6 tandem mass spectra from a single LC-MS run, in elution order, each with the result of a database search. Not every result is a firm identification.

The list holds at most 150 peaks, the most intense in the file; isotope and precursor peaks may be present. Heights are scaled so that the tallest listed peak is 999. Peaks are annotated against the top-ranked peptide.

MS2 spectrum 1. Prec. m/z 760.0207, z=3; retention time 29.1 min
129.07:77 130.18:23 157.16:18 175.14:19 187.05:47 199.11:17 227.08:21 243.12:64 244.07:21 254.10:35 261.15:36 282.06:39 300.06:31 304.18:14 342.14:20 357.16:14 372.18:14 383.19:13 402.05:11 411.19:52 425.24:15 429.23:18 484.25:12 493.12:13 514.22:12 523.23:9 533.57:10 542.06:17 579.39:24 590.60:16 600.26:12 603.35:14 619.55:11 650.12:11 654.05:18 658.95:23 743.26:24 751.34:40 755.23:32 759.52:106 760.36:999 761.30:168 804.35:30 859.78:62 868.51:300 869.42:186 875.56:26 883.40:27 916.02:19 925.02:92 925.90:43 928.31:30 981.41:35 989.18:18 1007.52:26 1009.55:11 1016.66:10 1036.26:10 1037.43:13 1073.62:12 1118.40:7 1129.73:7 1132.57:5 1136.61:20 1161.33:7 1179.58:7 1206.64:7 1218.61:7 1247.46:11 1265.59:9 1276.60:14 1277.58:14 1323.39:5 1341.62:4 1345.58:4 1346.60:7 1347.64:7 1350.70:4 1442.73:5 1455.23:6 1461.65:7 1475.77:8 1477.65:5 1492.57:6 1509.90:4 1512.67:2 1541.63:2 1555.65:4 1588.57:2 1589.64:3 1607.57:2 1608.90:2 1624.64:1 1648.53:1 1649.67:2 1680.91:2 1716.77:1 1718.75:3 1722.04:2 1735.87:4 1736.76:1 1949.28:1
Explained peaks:
y1-H2O 129.07
b2 187.05
y2-H2O 243.12
y2 261.15
b3-H2O 282.06
b3 300.06
y3-H2O 372.18
b4-H2O 411.19
b4 429.23
y14^3+ 579.39
y6 751.34
y14^2+ 868.51
b8 883.40
y15-H2O^2+ 916.02
y15^2+ 925.02
y16-NH3^2+ 981.41
y8 1007.52
y9 1136.61
y10 1265.59
Top hit: EGLELPEDEEEKKTMEENK selected as M+1
Estimated confidence: 0.99
Other contenders: none
Share of listed intensity explained: 29%
Neutral mass: 2277.040 Da (M+1 peak)

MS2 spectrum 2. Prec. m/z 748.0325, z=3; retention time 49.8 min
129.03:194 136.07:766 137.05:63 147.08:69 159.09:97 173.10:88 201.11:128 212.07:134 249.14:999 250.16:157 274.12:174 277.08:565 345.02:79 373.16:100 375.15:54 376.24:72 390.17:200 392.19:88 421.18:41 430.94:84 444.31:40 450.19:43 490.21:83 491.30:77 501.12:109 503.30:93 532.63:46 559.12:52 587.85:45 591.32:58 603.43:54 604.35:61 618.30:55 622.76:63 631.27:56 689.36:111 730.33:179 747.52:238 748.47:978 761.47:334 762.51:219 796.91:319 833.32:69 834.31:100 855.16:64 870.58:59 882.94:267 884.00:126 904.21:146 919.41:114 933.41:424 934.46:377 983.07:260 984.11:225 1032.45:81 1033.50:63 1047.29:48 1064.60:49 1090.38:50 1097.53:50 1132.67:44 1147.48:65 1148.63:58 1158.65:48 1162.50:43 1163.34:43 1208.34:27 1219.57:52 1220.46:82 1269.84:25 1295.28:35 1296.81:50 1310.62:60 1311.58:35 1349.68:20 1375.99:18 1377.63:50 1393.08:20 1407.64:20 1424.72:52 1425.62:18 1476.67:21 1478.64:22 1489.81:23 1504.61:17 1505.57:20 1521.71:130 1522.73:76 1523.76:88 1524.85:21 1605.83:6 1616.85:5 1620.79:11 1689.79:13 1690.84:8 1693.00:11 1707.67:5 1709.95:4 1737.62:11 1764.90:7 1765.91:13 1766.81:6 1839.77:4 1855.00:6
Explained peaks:
y1-H2O 129.03
imm. Y 136.07
y1 147.08
imm. W 159.09
a2 249.14
b2 277.08
y3-NH3 373.16
b3 376.24
y3 390.17
y4 503.30
b6-H2O 631.27
y5 689.36
y12^2+ 761.47
y13^2+ 796.91
y15^2+ 882.94
y16^2+ 933.41
y17^2+ 983.07
y8 1032.45
y8 M+1 1033.50
y18^2+ 1064.60
y9 1147.48
y9 M+1 1148.63
y10 1310.62
y10 M+1 1311.58
y12 1521.71
y12 M+1 1522.73
y14 1707.67
Top hit: LYVTGDAPNYDKSQWLNEK selected as M+1
Estimated confidence: 0.99
Other contenders: none
Share of listed intensity explained: 49%
Neutral mass: 2241.076 Da (M+1 peak)

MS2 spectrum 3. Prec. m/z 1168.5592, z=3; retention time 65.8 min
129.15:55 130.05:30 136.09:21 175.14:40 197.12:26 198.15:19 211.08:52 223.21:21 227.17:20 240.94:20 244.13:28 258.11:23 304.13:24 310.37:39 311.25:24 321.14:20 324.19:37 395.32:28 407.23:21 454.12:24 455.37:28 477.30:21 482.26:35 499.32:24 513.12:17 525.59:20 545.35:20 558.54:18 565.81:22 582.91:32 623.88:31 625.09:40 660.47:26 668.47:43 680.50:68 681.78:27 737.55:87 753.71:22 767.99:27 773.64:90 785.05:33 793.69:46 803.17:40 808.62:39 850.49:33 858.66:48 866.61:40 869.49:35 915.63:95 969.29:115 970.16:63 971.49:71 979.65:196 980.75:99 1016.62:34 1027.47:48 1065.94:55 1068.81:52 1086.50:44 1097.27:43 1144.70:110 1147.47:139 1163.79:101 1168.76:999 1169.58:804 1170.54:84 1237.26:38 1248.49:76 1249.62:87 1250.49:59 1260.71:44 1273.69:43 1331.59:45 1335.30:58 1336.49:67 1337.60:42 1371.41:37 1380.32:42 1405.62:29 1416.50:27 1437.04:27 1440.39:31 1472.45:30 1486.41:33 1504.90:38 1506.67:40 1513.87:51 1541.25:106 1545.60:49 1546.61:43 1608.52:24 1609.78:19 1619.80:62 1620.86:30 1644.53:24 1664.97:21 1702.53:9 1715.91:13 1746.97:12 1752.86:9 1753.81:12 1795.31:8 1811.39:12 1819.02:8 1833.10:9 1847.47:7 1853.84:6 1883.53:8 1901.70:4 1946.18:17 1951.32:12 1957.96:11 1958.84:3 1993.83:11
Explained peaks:
y1 175.14
b2 197.12
y2 304.13
b3 310.37
b10^2+ 565.81
y12^2+ 668.47
b13^2+ 737.55
y14^2+ 773.64
b15^2+ 858.66
b16^2+ 915.63
b17^2+ 979.65
y11 1248.49
y12 1335.30
y25^2+ 1437.04
y27^2+ 1541.25
y14 1545.60
y14 M+1 1546.61
b15 1715.91
Top hit: VPLLAHN[Deamidated]DLRDDLIENEPISPSEEDNSGEER
Estimated confidence: 0.50
Other contenders: VPLLAHNDLRDDLIENEPISPSEEDNSGEER selected as M+1 [0.25]; VPLLAHNDLRDDLIENEPISPSEEDN[Deamidated]SGEER [0.10]; none of these [0.15]
The extra dalton could be deamidation or an isotope peak.
Organism: Xenopus laevis
Neutral mass: 3502.656 Da

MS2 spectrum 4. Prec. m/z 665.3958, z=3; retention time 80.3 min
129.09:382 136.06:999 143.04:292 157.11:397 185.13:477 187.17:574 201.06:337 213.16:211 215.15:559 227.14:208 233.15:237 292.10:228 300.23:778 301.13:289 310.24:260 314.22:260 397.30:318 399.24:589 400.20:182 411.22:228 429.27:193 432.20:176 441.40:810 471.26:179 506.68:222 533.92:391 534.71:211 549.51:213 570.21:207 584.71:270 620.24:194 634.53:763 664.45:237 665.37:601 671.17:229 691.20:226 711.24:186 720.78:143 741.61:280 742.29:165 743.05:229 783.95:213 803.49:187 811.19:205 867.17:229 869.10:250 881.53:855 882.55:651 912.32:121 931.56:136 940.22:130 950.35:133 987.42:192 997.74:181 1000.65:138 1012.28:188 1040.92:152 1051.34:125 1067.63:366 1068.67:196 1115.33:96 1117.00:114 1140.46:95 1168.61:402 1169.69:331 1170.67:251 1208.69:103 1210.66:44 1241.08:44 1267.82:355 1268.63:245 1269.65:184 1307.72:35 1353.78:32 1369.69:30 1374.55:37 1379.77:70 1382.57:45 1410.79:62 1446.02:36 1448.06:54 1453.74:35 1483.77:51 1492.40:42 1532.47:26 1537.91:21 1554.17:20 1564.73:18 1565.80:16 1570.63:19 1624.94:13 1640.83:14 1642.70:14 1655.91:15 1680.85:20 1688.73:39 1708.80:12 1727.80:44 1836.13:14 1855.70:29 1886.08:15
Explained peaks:
a2 or y1-H2O 157.11
b2 185.13
b3 300.23
b4 399.24
b4 M+1 400.20
y8^2+ 441.40
y4 471.26
y11^2+ 584.71
y12^2+ 634.53
y13^2+ 691.20
y14^2+ 741.61
y8 881.53
y10 1067.63
y10 M+1 1068.67
y11 1168.61
y11 M+1 1169.69
y12 1267.82
y12 M+1 1268.63
Top hit: AIDVITIVTGEPLTVKPAR selected as M+1
Estimated confidence: 0.99
Other contenders: none
Share of listed intensity explained: 35%
Organism: Xenopus laevis
Neutral mass: 1993.166 Da (M+1 peak)

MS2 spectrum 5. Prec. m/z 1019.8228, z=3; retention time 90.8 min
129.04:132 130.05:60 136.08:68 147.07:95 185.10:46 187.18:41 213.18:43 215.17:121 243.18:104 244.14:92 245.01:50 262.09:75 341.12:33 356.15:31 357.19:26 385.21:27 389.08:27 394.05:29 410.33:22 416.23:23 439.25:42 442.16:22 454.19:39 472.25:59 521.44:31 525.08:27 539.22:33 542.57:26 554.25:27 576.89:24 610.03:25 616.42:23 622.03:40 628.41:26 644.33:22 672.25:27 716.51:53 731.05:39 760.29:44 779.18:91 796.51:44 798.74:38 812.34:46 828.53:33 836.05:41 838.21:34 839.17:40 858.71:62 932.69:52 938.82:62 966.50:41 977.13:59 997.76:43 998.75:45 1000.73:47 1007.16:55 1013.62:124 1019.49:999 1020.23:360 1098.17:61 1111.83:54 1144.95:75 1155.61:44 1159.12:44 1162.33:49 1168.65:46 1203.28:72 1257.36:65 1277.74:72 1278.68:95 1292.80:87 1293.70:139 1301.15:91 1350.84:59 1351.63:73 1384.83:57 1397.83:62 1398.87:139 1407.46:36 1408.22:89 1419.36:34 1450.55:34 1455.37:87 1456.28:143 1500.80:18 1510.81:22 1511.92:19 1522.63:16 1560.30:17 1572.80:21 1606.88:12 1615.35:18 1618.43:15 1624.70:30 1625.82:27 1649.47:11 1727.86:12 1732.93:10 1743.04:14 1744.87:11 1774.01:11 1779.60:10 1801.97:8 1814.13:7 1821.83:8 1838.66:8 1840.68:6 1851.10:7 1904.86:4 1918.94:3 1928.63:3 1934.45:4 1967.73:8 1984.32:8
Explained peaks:
y1-H2O 129.04
y1 147.07
a2 215.17
b2 243.18
y2 262.09
b3 356.15
b4-H2O 439.25
y4-H2O 454.19
y4 472.25
y6 672.25
y12^2+ 716.51
y7 828.53
y18^2+ 1098.17
y19^2+ 1155.61
b21^2+ 1257.36
b22^2+ 1292.80
y23^2+ 1350.84
b24^2+ 1397.83
y24^2+ 1407.46
b25^2+ 1455.37
b14 1624.70
b14 M+1 1625.82
b16-NH3 1821.83
b16 1838.66
b17 1967.73
Top hit: ELLTTMGDRFTDEDVDELFREAPIDK selected as M+2
Estimated confidence: 0.90
Other contenders: none
Share of listed intensity explained: 22%
Organism: Xenopus laevis
Neutral mass: 3056.447 Da (M+2 peak)

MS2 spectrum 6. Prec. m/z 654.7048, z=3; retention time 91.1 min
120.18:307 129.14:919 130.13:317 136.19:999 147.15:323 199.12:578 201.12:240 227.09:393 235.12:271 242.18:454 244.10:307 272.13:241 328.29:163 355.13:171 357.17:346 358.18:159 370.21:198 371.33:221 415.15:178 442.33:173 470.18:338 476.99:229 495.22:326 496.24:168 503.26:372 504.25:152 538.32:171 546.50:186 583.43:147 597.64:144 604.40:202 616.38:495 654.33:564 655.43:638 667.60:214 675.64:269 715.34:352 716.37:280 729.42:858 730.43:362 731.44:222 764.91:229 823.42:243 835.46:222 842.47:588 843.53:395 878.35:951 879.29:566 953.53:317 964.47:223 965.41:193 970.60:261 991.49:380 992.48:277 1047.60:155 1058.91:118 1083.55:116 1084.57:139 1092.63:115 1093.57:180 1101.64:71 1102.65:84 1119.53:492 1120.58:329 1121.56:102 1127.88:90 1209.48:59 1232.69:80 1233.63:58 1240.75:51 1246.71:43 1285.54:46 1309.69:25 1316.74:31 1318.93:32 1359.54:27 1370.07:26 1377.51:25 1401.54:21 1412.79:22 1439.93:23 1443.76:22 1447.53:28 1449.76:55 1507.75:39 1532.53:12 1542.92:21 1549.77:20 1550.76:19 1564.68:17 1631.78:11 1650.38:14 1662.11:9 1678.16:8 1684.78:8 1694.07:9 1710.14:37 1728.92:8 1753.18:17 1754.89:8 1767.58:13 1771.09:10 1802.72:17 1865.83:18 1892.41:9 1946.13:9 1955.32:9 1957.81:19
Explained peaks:
y1-H2O 129.14
imm. Y 136.19
y1 147.15
b2 242.18
y3-H2O 370.21
b4 442.33
y8-H2O^2+ 476.99
y4 503.26
y4 M+1 504.25
y5 616.38
b7 715.34
y6 729.42
y6 M+1 730.43
y7 842.47
y7 M+1 843.53
b8 878.35
b8 M+1 879.29
y8 970.60
b9 991.49
b9 M+1 992.48
y9 1083.55
b10-H2O 1101.64
b10 1119.53
b10 M+1 1120.58
b11 1232.69
b11 M+1 1233.63
y10 1246.71
Top hit: KLAESDAYLQILIDQIK selected as M+1
Estimated confidence: 0.99
Other contenders: none
Share of listed intensity explained: 49%
Neutral mass: 1961.093 Da (M+1 peak)

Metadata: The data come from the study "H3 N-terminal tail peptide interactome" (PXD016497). The sample was sourced from Xenopus laevis. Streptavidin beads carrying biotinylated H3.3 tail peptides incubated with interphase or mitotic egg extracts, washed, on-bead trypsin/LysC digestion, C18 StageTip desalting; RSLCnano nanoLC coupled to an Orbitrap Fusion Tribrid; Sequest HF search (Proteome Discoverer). Conditions of this sample: material: egg extract; extract: biotinylated H3.3 N-terminal tail peptide pull-down, streptavidin beads. Digest: trypsin. The fragmentation method was HCD. Fragment tolerance: 0.5 m/z.